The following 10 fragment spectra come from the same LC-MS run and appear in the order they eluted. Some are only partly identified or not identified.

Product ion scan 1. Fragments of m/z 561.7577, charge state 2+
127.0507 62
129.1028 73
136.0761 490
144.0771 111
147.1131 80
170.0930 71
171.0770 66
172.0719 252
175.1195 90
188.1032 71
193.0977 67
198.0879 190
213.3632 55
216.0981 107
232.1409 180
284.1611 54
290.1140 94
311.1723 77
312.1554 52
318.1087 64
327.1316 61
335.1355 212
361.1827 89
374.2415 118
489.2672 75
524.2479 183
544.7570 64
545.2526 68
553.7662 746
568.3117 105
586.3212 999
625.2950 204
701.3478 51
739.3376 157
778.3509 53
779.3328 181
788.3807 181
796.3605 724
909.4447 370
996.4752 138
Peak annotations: {"147.1131": "y1+", "374.2415": "y3+", "489.2672": "y4+", "586.3212": "y5+", "701.3478": "y6+", "788.3807": "y7+", "172.0719": "b2+", "335.1355": "b3+", "129.1028": "y1-H2O+", "318.1087": "b3-NH3+", "144.0771": "a2+", "327.1316": "int. PN[Deamidated]N", "136.0761": "immonium Y"}
Candidates, best first:
  NGYSDPN[Deamidated]NLK: fairly high
Modified residues: deamidation on N7
Monoisotopic mass: 1121.4989 Da
Measured neutral mass: 1121.501 Da

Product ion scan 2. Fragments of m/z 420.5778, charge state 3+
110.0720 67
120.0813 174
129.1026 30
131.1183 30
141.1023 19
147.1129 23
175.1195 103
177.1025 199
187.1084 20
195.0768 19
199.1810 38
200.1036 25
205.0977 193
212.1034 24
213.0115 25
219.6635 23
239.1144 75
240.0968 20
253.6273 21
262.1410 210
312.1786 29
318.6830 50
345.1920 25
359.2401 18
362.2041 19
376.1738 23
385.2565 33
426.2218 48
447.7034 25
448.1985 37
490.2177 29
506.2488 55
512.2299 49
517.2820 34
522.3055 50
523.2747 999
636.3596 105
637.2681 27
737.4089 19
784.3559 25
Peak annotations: {"175.1195": "y1+", "385.2565": "y3+", "737.4089": "y6+", "517.2820": "y9++", "345.1920": "y9+++", "199.1810": "a2+", "110.0720": "immonium H"}
Candidates, best first:
  LIPAQSQHPIR: medium
Measured neutral mass: 1258.712 Da

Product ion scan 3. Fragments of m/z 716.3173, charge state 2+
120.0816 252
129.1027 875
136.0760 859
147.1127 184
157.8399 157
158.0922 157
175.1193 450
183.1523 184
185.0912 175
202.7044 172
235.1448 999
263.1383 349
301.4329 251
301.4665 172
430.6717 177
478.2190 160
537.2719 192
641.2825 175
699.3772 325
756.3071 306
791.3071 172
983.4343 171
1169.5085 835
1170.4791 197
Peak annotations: {"478.2190": "y4+", "641.2825": "y5+", "756.3071": "y6+", "983.4343": "y8+", "1169.5085": "y10+", "263.1383": "b2+", "1170.4791": "b10+", "235.1448": "a2+", "136.0760": "immonium Y"}
Candidates, best first:
  VYGENIDYSEKD: high
Modified residues: none
Monoisotopic mass: 1430.6202 Da
Measured neutral mass: 1430.620 Da

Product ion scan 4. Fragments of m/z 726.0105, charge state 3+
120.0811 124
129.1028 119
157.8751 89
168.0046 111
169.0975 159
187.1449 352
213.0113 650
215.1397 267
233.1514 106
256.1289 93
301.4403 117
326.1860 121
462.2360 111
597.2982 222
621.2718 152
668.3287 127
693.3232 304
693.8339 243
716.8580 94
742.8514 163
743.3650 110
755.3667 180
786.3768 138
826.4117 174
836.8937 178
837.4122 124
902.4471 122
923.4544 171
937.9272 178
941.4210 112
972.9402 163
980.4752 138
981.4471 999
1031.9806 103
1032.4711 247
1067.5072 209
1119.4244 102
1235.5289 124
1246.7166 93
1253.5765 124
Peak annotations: no assignments
Candidates, best first: unknown
Measured neutral mass: 2175.010 Da

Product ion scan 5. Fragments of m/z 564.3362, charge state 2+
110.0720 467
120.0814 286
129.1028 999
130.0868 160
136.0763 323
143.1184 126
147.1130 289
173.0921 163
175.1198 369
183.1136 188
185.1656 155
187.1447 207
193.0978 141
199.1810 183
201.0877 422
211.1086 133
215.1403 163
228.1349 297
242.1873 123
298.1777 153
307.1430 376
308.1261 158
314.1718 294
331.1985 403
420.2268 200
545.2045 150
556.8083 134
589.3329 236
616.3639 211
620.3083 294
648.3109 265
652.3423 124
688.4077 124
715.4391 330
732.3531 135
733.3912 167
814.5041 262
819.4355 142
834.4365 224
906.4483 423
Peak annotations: {"147.1130": "y1+", "331.1985": "y3+", "616.3639": "y6+", "715.4391": "y7+", "814.5041": "y8+", "201.0877": "b2+", "314.1718": "b3+", "129.1028": "y1-H2O+", "130.0868": "y1-NH3+", "173.0921": "a2+", "298.1777": "int. LPS"}
Candidates, best first:
  AEIVVATLPSK: high
Modified residues: none
Monoisotopic mass: 1126.6598 Da
Measured neutral mass: 1126.658 Da

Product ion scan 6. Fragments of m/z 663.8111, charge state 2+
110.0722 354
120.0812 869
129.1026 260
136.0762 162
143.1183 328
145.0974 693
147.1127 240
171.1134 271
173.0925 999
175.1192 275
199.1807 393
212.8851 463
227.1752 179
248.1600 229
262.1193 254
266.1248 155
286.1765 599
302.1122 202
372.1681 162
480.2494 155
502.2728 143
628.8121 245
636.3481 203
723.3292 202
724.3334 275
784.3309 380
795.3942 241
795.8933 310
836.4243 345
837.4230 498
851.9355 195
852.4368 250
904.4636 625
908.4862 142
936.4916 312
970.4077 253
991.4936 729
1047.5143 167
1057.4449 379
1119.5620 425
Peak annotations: {"147.1127": "y1+", "784.3309": "y7+", "970.4077": "y8+", "1057.4449": "y9+", "171.1134": "b2+", "129.1026": "y1-H2O+", "143.1183": "a2+", "136.0762": "immonium Y"}
Candidates, best first:
  GIVSWGYGC[Carbamidomethyl]AEK: fairly high
Modified residues: carbamidomethylation on C9
Monoisotopic mass: 1325.6074 Da
Measured neutral mass: 1325.608 Da

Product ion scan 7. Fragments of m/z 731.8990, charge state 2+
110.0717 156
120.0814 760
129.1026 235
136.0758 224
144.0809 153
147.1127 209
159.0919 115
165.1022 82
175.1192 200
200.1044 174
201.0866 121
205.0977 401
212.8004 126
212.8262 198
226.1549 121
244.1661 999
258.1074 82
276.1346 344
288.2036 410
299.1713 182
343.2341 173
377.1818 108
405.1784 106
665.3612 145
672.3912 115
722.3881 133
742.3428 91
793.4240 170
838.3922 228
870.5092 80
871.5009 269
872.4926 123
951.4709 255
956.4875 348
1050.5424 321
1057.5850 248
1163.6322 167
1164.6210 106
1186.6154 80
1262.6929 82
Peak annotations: {"175.1192": "y1+", "838.3922": "y7+", "951.4709": "y8+", "1050.5424": "y9+", "1163.6322": "y10+", "1262.6929": "y11+", "200.1044": "b2+", "299.1713": "b3+", "722.3881": "p-H2O++", "136.0758": "immonium Y"}
Candidates, best first:
  QAVIVLSC[Carbamidomethyl]VGPYR as its M+1 isotope: high
Modified residues: carbamidomethylation on C8
Monoisotopic mass: 1460.7810 Da
Measured neutral mass: 1461.783 Da (M+1 peak)

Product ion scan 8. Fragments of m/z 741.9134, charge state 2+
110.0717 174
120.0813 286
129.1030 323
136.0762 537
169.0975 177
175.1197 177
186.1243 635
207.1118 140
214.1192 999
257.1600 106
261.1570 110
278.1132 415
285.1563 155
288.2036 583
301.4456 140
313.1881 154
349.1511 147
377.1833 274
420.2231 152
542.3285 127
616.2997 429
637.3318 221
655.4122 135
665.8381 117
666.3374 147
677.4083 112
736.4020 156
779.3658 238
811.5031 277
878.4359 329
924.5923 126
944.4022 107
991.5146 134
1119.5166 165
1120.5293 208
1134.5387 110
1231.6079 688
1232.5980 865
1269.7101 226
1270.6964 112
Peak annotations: {"542.3285": "y6+", "655.4122": "y7+", "811.5031": "y9+", "924.5923": "y10+", "1269.7101": "y13+", "214.1192": "b2+", "129.1030": "y1-H2O+", "186.1243": "a2+"}
Candidates, best first:
  NVTDEIGVLGIAGPK: fairly high
Modified residues: none
Monoisotopic mass: 1481.8090 Da
Measured neutral mass: 1481.812 Da

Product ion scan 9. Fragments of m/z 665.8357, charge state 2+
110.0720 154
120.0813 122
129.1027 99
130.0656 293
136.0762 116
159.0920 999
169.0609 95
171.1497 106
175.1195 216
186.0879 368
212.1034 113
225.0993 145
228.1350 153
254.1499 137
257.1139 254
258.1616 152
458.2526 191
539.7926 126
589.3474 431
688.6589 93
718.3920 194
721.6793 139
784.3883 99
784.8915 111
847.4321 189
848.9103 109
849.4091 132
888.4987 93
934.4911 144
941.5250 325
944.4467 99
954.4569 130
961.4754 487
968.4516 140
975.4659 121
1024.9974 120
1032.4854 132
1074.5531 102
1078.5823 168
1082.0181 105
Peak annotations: {"175.1195": "y1+", "589.3474": "y5+", "718.3920": "y6+", "847.4321": "y7+", "961.4754": "y8+", "1074.5531": "y9+", "257.1139": "b2+", "944.4467": "y8-NH3+", "120.0813": "immonium F"}
Candidates, best first:
  [Formyl]-VEINEEPFGIR: fairly high
Modified residues: formylation on the N-terminus
Monoisotopic mass: 1329.6565 Da
Measured neutral mass: 1329.657 Da

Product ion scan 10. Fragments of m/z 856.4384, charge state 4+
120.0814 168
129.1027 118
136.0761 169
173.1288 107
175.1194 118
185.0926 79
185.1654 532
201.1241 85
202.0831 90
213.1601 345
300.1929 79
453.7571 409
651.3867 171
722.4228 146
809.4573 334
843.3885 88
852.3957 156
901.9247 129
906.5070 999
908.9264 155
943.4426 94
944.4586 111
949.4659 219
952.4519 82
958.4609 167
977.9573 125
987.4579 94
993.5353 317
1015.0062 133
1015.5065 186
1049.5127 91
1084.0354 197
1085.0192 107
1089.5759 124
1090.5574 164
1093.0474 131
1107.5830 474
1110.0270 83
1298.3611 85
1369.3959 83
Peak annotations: {"175.1194": "y1+", "651.3867": "y5+", "722.4228": "y6+", "809.4573": "y7+", "906.5070": "y8+", "453.7571": "y8++", "993.5353": "y9+", "1107.5830": "y10+", "1089.5759": "y19++", "213.1601": "b2+", "300.1929": "b3+", "901.9247": "b16++", "958.4609": "b17++", "1015.0062": "b18++", "1090.5574": "y10-NH3+", "949.4659": "b17-H2O++", "1049.5127": "b19-H2O++", "185.1654": "a2+", "173.1288": "int. LS-CO", "185.0926": "int. SP", "201.1241": "int. LS", "202.0831": "int. NS", "120.0814": "immonium F", "136.0761": "immonium Y", "1015.5065": "b18++ isotope"}
Candidates, best first:
  VLSFSSVSDVHSH[Carbamidomethyl]FESLISSINSPSASYILR: very low
  VLSFSSVSDVH[Carbamidomethyl]SHFESLISSINSPSASYILR: very low
  VLSFSSVSD[Carbamidomethyl]VHSHFESLISSINSPSASYILR: very low
  VLSFSSVSDVHSHFE[Carbamidomethyl]SLISSINSPSASYILR: very low
Positional isomers that this scan does not fully resolve.
Measured neutral mass: 3421.724 Da

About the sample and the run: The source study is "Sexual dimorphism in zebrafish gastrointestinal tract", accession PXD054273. The biological source of the sample is Danio rerio. Sample details: material: gastrointestinal tract. The protease here was trypsin. Instrument: Q Exactive HF, HCD.